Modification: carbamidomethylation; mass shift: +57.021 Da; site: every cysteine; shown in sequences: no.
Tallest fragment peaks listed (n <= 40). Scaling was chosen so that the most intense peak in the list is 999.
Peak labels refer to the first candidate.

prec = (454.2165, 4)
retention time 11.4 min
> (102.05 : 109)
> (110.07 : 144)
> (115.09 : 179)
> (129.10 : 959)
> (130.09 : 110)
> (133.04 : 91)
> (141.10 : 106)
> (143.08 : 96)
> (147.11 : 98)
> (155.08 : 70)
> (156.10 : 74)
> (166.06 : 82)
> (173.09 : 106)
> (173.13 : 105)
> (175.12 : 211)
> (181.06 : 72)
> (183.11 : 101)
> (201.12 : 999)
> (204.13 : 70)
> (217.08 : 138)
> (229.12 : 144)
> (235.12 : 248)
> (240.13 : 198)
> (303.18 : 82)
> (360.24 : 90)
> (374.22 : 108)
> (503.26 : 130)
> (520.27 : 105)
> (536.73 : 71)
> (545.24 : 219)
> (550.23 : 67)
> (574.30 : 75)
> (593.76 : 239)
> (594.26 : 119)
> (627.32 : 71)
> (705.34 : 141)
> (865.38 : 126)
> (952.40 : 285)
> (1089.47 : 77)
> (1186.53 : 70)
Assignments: [(102.05, "immonium E"), (110.07, "immonium H"), (115.09, "AA-CO internal"), (133.04, "immonium C(cam)"), (143.08, "AA internal"), (175.12, "y_1"), (201.12, "a_2"), (229.12, "b_2"), (235.12, "PH internal"), (360.24, "y_3"), (520.27, "y_4"), (536.73, "y_9-NH3++"), (545.24, "y_9++"), (593.76, "y_10++"), (705.34, "y_6"), (865.38, "y_7"), (952.40, "y_8"), (1089.47, "y_9"), (1186.53, "y_10")]
Leading candidate: DLAAEKPHSCGQCGKR (confidence 0.99)
Calculated monoisotopic mass: 1812.8359 Da | Mass error: +0.5 ppm | Explained intensity: 55% | Bond coverage: 9 of 15 | Neutral mass: 1812.837 Da

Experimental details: The spectra were recorded with HCD fragmentation. Origin: chemical peptide synthesis.